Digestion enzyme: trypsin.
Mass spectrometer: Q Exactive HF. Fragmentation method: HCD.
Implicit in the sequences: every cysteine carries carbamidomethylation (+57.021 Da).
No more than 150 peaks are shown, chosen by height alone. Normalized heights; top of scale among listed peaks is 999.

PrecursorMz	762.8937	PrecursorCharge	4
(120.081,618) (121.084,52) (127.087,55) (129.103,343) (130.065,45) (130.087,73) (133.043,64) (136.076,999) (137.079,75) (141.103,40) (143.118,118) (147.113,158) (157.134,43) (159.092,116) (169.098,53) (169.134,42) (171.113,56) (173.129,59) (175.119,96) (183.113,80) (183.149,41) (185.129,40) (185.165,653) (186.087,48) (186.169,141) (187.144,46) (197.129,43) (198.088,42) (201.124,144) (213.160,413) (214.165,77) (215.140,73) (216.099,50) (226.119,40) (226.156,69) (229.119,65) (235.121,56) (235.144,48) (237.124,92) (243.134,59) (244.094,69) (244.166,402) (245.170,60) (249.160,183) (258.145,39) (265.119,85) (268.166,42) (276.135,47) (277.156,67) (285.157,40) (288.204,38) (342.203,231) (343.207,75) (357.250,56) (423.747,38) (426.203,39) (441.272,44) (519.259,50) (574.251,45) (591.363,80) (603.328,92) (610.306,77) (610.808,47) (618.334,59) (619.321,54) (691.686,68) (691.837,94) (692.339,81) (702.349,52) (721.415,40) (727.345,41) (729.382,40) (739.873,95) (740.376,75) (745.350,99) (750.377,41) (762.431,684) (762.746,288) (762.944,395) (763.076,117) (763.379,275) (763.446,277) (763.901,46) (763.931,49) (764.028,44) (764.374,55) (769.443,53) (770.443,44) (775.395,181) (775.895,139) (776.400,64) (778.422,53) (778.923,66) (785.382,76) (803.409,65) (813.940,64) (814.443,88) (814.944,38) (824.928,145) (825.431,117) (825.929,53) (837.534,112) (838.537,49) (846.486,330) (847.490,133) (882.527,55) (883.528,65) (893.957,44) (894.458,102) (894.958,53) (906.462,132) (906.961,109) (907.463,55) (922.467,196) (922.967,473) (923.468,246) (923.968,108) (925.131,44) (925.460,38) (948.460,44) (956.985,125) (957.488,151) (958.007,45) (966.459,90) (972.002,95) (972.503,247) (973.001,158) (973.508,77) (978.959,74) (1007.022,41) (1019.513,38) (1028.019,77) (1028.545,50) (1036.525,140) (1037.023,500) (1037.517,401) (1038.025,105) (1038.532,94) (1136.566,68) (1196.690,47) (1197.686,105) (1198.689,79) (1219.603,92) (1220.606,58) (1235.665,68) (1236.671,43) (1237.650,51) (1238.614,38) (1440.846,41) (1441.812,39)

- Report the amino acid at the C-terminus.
  The residue is lysine (K).

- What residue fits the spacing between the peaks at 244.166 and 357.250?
  Delta = 113.084; match: leucine or isoleucine (L/I) (residue mass 113.084).

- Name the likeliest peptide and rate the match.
  YIGPDGVTYAVTYVANEGGFQPSAPHIPK, probability 99%

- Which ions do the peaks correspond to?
  120.081: imm(F)
121.084: imm(F) M+1
129.103: y1-18
130.087: y1-17
136.076: imm(Y)
137.079: imm(Y) M+1
147.113: y1
226.156: y2-18
244.094: int(EGG)
244.166: y2
245.170: y2 M+1
249.160: a2
258.145: int(GVT)
268.166: int(IGP)
277.156: b2
285.157: int(VAN)
357.250: y3
423.747: y8^2
591.363: y5
603.328: int(PSAPHI)
618.334: y12^2
702.349: b7
739.873: y14^2
740.376: y14^2 M+1
775.395: y15^2
775.895: y15^2 M+1
776.400: y15^2 M+2
785.382: b8-18
824.928: y16^2
825.431: y16^2 M+1
825.929: y16^2 M+2
846.486: y8
847.490: y8 M+1
906.462: y17^2
906.961: y17^2 M+1
907.463: y17^2 M+2
956.985: y18^2
957.488: y18^2 M+1
966.459: b9
1136.566: b11
1219.603: b12-18
1220.606: b12-18 M+1
1235.665: y12
1236.671: y12 M+1

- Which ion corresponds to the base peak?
  Peak at m/z 136.076, assigned imm(Y): the immonium ion of tyrosine.

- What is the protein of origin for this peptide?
  LCP18 (692371, O96052), residues 76 to 104.